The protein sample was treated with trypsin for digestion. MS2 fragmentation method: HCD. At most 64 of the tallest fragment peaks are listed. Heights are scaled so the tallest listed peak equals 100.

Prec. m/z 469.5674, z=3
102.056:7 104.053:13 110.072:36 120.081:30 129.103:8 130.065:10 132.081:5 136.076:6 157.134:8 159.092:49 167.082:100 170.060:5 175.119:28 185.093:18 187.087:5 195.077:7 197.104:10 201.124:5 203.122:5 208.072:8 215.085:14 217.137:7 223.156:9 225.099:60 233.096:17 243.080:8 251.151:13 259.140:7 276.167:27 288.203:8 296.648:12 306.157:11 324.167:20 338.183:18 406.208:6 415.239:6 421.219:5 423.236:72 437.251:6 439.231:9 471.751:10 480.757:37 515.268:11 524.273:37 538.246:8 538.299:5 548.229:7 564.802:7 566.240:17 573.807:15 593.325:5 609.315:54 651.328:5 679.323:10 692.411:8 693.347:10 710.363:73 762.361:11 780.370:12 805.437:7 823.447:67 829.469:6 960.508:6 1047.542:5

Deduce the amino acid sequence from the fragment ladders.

At charge 3+, a precursor m/z of 469.5674 gives a neutral mass of 1405.680 Da.

y ladder, read from the C-terminal end, beginning with water plus a proton (19.018):
y1 175.119: +156.101 = R
y2 276.167: +101.048 = T
y3 423.236: +147.069 = F
y4 609.315: +186.079 = W
y5 710.363: +101.048 = T
y6 823.447: +113.084 = L/I
y7 960.508: +137.061 = H
y8 1047.542: +87.034 = S
Delta mass, final y ion to intact peptide (MH+): 359.15 = a gap, not read here

From these steps alone: <359.15>SHLTWFTR. Mass does not tell L from I, so L stands for either.

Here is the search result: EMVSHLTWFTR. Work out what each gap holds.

EMV accounts for the 359.15 gap (calc. 359.151).
Total: 1405.681 Da calculated, 1405.680 Da from the precursor.

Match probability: 99%
Peak labels: 175.119 (y1 +R), 276.167 (y2 +T), 423.236 (y3 +F), 609.315 (y4 +W), 710.363 (y5 +T), 823.447 (y6 +L), 960.508 (y7 +H), 480.757 (y7^2), 1047.542 (y8 +S), 524.273 (y8^2), 573.807 (y9^2 +V), 259.140 (y2-NH3), 406.208 (y3-NH3), 296.648 (y4-NH3^2), 805.437 (y6-H2O), 471.751 (y7-H2O^2), 515.268 (y8-H2O^2), 564.802 (y9-H2O^2), 243.080 (b2-H2O), 566.240 (b5-H2O), 679.323 (b6-H2O), 780.370 (b7-H2O), 102.056 (a1), 233.096 (a2), 197.104 (internal SH-CO), 223.156 (internal HL-CO), 225.099 (internal SH), 251.151 (internal HL), 306.157 (internal VSH-H2O), 324.167 (internal VSH), 338.183 (internal SHL), 437.251 (internal VSHL), 439.231 (internal SHLT), 104.053 (Imm-M), 110.072 (Imm-H), 120.081 (Imm-F), 159.092 (Imm-W)